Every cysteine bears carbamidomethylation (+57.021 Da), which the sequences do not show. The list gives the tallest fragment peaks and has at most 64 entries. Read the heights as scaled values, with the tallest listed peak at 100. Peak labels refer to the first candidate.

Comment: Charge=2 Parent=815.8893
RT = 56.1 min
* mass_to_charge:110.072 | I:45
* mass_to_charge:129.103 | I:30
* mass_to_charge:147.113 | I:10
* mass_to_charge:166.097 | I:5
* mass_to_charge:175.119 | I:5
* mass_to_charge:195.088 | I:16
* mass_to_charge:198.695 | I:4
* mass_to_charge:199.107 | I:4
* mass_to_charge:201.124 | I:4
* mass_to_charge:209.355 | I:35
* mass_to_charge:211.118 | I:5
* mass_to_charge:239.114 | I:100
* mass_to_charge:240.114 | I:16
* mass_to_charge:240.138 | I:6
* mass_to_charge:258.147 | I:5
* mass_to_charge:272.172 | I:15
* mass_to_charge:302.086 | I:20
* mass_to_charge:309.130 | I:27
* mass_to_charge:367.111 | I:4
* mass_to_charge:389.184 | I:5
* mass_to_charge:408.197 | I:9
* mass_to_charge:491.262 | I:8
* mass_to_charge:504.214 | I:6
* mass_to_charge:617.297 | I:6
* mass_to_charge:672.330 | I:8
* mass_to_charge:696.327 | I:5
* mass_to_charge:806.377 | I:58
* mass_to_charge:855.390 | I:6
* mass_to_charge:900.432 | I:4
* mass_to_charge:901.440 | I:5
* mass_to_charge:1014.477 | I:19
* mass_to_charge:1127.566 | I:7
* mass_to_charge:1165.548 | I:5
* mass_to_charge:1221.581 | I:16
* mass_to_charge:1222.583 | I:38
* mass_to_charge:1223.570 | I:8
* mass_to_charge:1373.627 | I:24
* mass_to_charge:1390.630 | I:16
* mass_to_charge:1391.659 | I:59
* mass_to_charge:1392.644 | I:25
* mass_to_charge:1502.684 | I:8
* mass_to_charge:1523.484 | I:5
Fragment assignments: 175.119 -> y1, 272.172 -> y2, 672.330 -> y6, 900.432 -> y8, 1014.477 -> y9, 1127.566 -> y10, 1373.627 -> y12, 1502.684 -> y13, 258.147 -> b2, 389.184 -> b3, 504.214 -> b4, 617.297 -> b5, 240.138 -> b2-H2O, 901.440 -> y8 isotope
Match: KEMDINLDEEAAPR
Posterior probability: 99%
Modified residues: none | Calculated monoisotopic mass: 1629.7668 Da | Error: -1.7 ppm | Intensity explained: 18% | Cleavages seen: 9 of 13 | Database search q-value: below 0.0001 | Observed mass: 1629.764 Da | Residues the ladder does not order: L7-D8, E9-A12

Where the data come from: The sample derives from Arabidopsis thaliana. Sample conditions: strain: Columbia-0; genotype: wild type. Cleaved with trypsin. Spectra from Q Exactive HF, fragmentation method HCD.